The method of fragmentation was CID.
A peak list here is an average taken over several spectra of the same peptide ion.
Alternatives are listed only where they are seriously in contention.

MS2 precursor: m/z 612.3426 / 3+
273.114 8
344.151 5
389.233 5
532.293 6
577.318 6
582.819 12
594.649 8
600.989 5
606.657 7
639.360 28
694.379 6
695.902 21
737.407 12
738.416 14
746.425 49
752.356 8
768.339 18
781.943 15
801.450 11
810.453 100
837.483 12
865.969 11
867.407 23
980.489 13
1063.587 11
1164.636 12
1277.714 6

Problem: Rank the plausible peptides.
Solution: SQGATILTGGVRPAHLEK [secure]

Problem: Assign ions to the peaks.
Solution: 273.114 [b3] | 344.151 [b4] | 389.233 [y3] | 532.293 [y10²⁺] | 582.819 [y11²⁺] | 606.657 [precursor-NH3³⁺] | 639.360 [y12²⁺] | 694.379 [y6] | 695.902 [y13²⁺] | 746.425 [y14²⁺] | 781.943 [y15²⁺] | 801.450 [y16-H2O²⁺] | 810.453 [y16²⁺] | 865.969 [y17-NH3²⁺] | 1063.587 [y10] | 1164.636 [y11] | 1277.714 [y12]